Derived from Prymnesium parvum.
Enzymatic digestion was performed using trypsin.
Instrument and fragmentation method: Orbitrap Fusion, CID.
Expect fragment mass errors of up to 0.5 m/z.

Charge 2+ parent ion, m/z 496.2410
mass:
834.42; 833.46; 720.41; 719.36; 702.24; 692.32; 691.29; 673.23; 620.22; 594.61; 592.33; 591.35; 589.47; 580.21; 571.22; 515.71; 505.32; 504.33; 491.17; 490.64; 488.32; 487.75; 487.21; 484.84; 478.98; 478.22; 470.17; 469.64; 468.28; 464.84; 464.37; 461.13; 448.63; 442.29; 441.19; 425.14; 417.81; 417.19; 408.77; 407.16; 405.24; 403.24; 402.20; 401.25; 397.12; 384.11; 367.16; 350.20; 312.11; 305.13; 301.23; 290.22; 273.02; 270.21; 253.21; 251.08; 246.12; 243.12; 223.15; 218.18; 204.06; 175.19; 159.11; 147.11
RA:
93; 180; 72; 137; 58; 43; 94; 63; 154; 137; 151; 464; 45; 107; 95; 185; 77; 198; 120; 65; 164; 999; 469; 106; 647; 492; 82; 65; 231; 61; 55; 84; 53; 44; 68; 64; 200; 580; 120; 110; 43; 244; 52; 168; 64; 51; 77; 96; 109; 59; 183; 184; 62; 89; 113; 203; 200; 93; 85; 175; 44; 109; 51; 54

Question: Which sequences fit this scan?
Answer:
- SANQSTIDR 99%

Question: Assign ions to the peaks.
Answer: b2 (159.11), y1 (175.19), y2 (290.22), b4-NH3 (384.11), b4 (401.25), b4 M+1 (402.20), y3 (403.24), y7++ (417.19), b5-H2O (470.17), prec-H2O++ (487.21), y4 (504.33), y4 M+1 (505.32), b6-H2O (571.22), y5 (591.35), y5 M+1 (592.33), y6 (719.36), y6 M+1 (720.41), y7 (833.46), y7 M+1 (834.42)

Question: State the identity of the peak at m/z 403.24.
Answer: Ion y3 is the peak at m/z 403.24: the last 3 residues (IDR), charge 1+.

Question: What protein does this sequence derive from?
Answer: histidine kinase (AB1Y20_010447, A0AB34IPK4), residues 927 to 935.

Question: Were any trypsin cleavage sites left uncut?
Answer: Zero missed sites.